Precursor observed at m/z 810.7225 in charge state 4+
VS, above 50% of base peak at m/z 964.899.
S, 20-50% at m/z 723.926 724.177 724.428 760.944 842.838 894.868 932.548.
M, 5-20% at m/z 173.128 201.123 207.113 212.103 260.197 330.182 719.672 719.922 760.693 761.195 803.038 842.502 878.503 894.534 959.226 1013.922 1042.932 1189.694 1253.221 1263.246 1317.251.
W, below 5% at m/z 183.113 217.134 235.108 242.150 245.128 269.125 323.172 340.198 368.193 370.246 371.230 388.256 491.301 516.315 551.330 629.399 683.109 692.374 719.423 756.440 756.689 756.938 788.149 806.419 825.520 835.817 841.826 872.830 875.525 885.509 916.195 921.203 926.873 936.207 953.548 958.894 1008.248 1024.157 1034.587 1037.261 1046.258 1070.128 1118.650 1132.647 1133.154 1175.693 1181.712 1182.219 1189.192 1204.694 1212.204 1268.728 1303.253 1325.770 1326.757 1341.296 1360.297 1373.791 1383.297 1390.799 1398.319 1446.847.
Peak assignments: 260.20 is y2 +LK | 388.26 is y3 +Q | 516.32 is y4 +Q | 629.40 is y5 +L | 825.52 is y7 +PV | 803.04 is y13++ | 1024.16 is y17++ | 683.11 is y17+++ | 1181.71 is y19++ +WE | 788.15 is y19+++ | 1263.25 is y20++ +Y | 842.50 is y20+++ | 875.53 is y21+++ +V | 1341.30 is y22++ +G | 894.53 is y22+++ | 1398.32 is y23++ +N | 932.55 is y23+++ | 1446.85 is y24++ +P | 964.90 is y24+++ | 723.93 is y24++++ | 1013.92 is y25+++ +F | 760.69 is y25++++ | 1042.93 is y26+++ +S | 201.12 is b2 +LS | 370.25 is y3-H2O | 371.23 is y3-NH3 | 183.11 is b2-H2O | 330.18 is b3-H2O | 173.13 is a2 | 207.11 is int. SF-CO | 212.10 is int. PN | 217.13 is int. FP-CO | 235.11 is int. SF | 242.15 is int. LQ | 245.13 is int. FP | 269.13 is int. PNG | 368.19 is int. PNGV | 724.18 is y24++++ M+1 | 724.43 is y24++++ M+2 | 760.94 is y25++++ M+1 | 761.20 is y25++++ M+2 | 842.84 is y20+++ M+1 | 894.87 is y22+++ M+1 | 1182.22 is y19++ M+1
Peptide: LSFPNGVYWELLSERRLKILPVLQQLK
Probability correct: 0.99
PTMs: none | Chemical formula: C153H247N39O38 | Calculated mass: 3238.8594 Da | Error: +0.5 ppm | Matched intensity: 76% | Bond coverage: 15 of 26 | From protein: LD30155p (lost, Q9VN21) | Organism: Drosophila melanogaster | Neutral mass: 3238.861 Da | Order not fixed by the main ion series: W9-E10, L11-E14, R15-L20, P21-V22, L26-K27

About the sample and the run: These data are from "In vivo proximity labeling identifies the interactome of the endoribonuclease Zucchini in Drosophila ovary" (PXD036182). Sample: Drosophila melanogaster. Sample conditions: material: ovary; genotype: transgenic Zucchini-TurboID; treatment: bait: Zucchini-TurboID; extract: streptavidin-enriched biotinylated peptides. Proteolysis was carried out with trypsin. The instrument in this experiment was Orbitrap Eclipse; ions were fragmented by HCD.